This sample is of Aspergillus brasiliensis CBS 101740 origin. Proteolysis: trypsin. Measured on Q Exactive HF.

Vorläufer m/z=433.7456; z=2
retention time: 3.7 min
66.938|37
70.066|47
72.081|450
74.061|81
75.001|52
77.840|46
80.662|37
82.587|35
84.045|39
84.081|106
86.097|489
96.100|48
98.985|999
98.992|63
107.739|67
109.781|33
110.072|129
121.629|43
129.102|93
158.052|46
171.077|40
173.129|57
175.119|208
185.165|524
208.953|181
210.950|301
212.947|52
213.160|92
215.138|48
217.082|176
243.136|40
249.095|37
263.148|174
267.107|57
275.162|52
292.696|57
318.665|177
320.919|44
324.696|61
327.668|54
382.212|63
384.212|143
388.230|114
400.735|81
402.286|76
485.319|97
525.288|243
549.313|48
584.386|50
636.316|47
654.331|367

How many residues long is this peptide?
Its length is 7 residues.

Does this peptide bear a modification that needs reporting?
Negative.

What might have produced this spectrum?
VIEHNVR
Assignment confidence: 95%

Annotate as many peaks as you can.
185.165 [a2], 86.097 [imm(L/I)], 72.081 [imm(V)], 654.331 [y5], 525.288 [y4], 175.119 [y1], 318.665 [y5-H2O^2], 263.148 [y4^2], 384.212 [y6^2], 110.072 [imm(H)], 388.230 [y3], 213.160 [b2], 267.107 [internal-EH], 327.668 [y5^2], 215.138 [internal-IE-CO], 636.316 [y5-H2O], 243.136 [internal-IE], 84.045 [imm(E-H2O)], 249.095 [internal-EH-H2O]

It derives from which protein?
PCI domain-containing protein (ASPBRDRAFT_114670, A0A1L9V2S8), residues 381 to 387.

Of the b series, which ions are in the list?
b2.

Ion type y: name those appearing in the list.
y1, y3, y4, y5 and y6.

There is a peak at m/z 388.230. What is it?
The peak at m/z 388.230 belongs to y3, i.e. the last 3 residues (NVR), charge 1+.